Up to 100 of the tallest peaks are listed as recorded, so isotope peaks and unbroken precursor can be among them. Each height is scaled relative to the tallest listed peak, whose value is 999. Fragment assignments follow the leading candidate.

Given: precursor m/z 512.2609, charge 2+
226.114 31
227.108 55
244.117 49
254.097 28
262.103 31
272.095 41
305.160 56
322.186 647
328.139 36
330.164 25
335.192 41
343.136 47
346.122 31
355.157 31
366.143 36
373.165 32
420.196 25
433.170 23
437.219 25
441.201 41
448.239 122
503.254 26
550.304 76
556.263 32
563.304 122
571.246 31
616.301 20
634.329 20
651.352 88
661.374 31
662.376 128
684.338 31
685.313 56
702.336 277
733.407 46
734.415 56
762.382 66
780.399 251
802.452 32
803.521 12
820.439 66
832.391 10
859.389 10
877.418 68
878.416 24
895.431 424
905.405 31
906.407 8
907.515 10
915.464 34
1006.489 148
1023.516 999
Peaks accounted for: 227.108 b2-NH3; 305.160 y2-NH3; 322.186 y2; 420.196 y3-NH3; 437.219 y3; 503.254 parent-H2O++; 550.304 y4; 634.329 y5-NH3; 651.352 y5; 684.338 b6-H2O; 685.313 b6-NH3; 702.336 b6; 762.382 y6-H2O; 780.399 y6; 832.391 b7-NH3; 877.418 y7-H2O; 878.416 y7-H2O M+1; 895.431 y7; 1023.516 parent
Possible sequences:
#1 KDETIDFR, 99%
PTMs: none; Chemical formula: C44H70N12O16; Matched intensity: 69%; Bond coverage: 6 of 7; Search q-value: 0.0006; From protein: NADH-cytochrome b5 reductase (cyb5r3.L, Q7ZX29); Species: Xenopus laevis; Residues whose order the peaks leave open: F7-R8

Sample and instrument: The sample was sourced from Xenopus laevis. Sample conditions: material: chromatin immunoprecipitate from sperm nuclei replicated in egg extract; extract: formaldehyde cross-linked chromatin immunoprecipitation, in-gel tryptic digest. Cleaved with trypsin. The instrument in this experiment was TripleTOF 4600.